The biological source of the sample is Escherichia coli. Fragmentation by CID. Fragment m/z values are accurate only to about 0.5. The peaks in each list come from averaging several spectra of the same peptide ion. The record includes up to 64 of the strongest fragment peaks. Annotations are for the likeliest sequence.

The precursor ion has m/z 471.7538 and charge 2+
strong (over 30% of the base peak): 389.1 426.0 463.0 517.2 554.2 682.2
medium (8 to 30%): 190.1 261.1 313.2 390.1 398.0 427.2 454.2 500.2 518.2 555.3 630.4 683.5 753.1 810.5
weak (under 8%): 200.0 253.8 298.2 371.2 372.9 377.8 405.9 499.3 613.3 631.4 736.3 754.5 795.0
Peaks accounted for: 190.1 y2 | 200.0 b2 | 261.1 y3 | 313.2 b3 | 371.2 y4-H2O | 389.1 y4 | 390.1 y4 iso1 | 426.0 b4 | 463.0 precursor-H2O^2 | 499.3 y5-H2O | 500.2 y5-NH3 | 517.2 y5 | 518.2 y5 iso1 | 554.2 b5 | 555.3 b5 iso1 | 613.3 y6-NH3 | 630.4 y6 | 631.4 y6 iso1 | 682.2 b6 | 736.3 b7-NH3 | 810.5 b8
Assignment: AQIIQQAGN
Assignment confidence: 99%
Molecular formula: C39H67N13O14; Calculated monoisotopic mass: 941.4930 Da; Bonds covered: 7 of 8; Residues whose order the peaks leave open: A1-Q2